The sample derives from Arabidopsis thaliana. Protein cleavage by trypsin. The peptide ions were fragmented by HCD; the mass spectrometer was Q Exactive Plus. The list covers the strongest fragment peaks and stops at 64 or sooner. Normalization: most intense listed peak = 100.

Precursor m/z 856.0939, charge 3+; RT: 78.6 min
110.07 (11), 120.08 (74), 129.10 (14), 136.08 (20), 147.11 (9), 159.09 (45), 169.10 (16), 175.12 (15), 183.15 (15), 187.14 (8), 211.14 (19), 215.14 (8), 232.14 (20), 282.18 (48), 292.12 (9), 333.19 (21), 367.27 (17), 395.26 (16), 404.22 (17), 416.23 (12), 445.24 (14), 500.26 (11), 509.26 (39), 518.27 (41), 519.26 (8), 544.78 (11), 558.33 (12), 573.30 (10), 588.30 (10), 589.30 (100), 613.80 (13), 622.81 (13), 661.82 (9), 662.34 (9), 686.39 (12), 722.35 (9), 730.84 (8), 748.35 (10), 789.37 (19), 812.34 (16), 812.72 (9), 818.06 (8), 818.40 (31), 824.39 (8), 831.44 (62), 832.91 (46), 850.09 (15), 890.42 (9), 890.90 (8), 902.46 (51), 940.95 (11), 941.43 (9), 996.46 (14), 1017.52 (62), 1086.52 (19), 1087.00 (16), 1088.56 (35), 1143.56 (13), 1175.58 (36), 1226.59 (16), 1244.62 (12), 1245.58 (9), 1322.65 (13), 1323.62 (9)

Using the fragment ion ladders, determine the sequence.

At charge 3+, a precursor m/z of 856.0939 gives a neutral mass of 2565.260 Da.

y series, C-terminal end first, starting from the mass of water plus a proton (19.018):
y1 175.12: +156.10 = R
y2 232.14: +57.02 = G
y3 333.19: +101.05 = T
y4 404.22: +71.03 = A
y5 518.27: +114.05 = N
y6 589.30: +71.03 = A
y 831.44: +242.14 = possibly E + L/I, or K + N (order not shown)
y 1017.52: +186.08 = W
y 1088.56: +71.04 = A
y 1175.58: +87.02 = S
y 1322.65: +147.07 = F
Subtract the last y ion from the whole peptide (MH+): 1243.62 = unidentified residues

b-ion series, N-terminus onward, starting at 1.007 (a proton):
b2 211.14: +210.13 = possibly L/I + P (order not shown)
b3 282.18: +71.04 = A
b4 395.26: +113.08 = L/I
b5 558.33: +163.07 = Y
b6 686.39: +128.06 = Q
b8 902.46: +216.07 = possibly D + T, or E + S (order not shown)
b 1143.56: +241.10 = unidentified residues
b 1244.62: +101.06 = T

That gives {210.13}ALYQ{216.07}{241.10}TFSAW{242.14}ANATGR; these steps do not settle the rest. L = Leu or Ile.

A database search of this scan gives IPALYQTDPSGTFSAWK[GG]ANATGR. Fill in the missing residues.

IP weighs 210.137, for the gap of 210.13.
TD weighs 216.075, for the gap of 216.07.
PSG weighs 241.106, for the gap of 241.10.
K[GG] weighs 242.138, for the gap of 242.14.
Whole peptide: calculated 2565.261 Da, measured 2565.260.

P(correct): 99%
Peak assignments: 175.12 -> y1, 232.14 -> y2, 333.19 -> y3, 404.22 -> y4, 518.27 -> y5, 589.30 -> y6, 831.44 -> y7, 416.23 -> y7++, 1017.52 -> y8, 509.26 -> y8++, 1088.56 -> y9, 544.78 -> y9++, 1175.58 -> y10, 588.30 -> y10++, 1322.65 -> y11, 832.91 -> y15++, 890.42 -> y16++, 940.95 -> y17++, 818.40 -> y22+++, 211.14 -> b2, 282.18 -> b3, 395.26 -> b4, 558.33 -> b5, 686.39 -> b6, 902.46 -> b8, 1143.56 -> b11, 1244.62 -> b12, 824.39 -> y15-NH3++, 996.46 -> y18-NH3++, 1226.59 -> b12-H2O, 183.15 -> a2, 367.27 -> a4, 850.09 -> prec-H2O+++, 169.10 -> internal PA, 445.24 -> internal PALY, 573.30 -> internal PALYQ, 120.08 -> Imm-F, 136.08 -> Imm-Y, 159.09 -> Imm-W